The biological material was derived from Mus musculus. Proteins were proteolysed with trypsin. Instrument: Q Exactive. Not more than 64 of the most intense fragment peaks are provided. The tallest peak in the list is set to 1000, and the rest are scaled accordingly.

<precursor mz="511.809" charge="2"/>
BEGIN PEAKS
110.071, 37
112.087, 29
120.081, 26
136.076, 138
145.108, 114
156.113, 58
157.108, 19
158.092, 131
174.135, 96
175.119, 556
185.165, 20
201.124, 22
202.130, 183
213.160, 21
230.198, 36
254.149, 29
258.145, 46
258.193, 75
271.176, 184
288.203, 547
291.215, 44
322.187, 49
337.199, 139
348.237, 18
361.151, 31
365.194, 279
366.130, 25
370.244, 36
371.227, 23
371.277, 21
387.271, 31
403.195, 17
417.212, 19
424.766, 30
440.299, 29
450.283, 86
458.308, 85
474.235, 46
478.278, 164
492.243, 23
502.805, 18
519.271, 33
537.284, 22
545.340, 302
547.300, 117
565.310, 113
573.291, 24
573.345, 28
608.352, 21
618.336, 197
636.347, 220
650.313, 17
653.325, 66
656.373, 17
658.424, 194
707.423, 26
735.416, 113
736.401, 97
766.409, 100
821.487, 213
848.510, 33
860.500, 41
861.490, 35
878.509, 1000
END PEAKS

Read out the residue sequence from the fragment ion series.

The precursor sits at m/z 511.809 with charge 2+, so the neutral mass is 1021.603 Da.

y series read C-terminus first; origin at water plus a proton (19.018):
y1 175.119: +156.101 = R
y2 288.203: +113.084 = L/I
y3 387.271: +99.068 = V
y4 458.308: +71.037 = A
y5 545.340: +87.032 = S
y6 658.424: +113.084 = L/I
y7 821.487: +163.063 = Y
The whole peptide (MH+) lies 201.12 above the last y ion, matching G with the terminal +144.10

b ladder from the N-terminus, baseline proton = 1.007:
b1 202.130: +201.123 = G with the terminal +144.10
b2 365.194: +163.064 = Y
b3 478.278: +113.084 = L/I
b4 565.310: +87.032 = S
b5 636.347: +71.037 = A
b6 735.416: +99.069 = V
Taking water and the last b ion from MH+ leaves 269.18 = maybe L/I + R; order not shown

The peptide [iTRAQ4plex]-GYISAVLR is the match, with a theoretical mass of 1021.604 Da. Caveat: nothing in these steps tells L from I.

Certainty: 0.99
Ion assignments: {"y1": 175.119, "y2": 288.203, "y5": 545.340, "b2": 365.194, "b5": 636.347, "y7": 821.487, "b5-H2O": 618.336, "y6": 658.424, "y2-NH3": 271.176, "b1": 202.130, "b3": 478.278, "a2": 337.199, "imm Y": 136.076, "y1-NH3": 158.092, "b4-H2O": 547.300, "intact tag": 145.108, "b4": 565.310, "b6": 735.416, "a1": 174.135, "a3": 450.283, "y4": 458.308, "internal SAV": 258.145, "y3-NH3": 370.244, "y3": 387.271, "imm R-NH3": 112.087, "y4-H2O": 440.299, "a6": 707.423, "internal ISAV": 371.227, "internal IS": 201.124, "a5": 608.352, "internal VL": 213.160, "internal VL-CO": 185.165, "y1-H2O": 157.108, "precursor-H2O 2+": 502.805}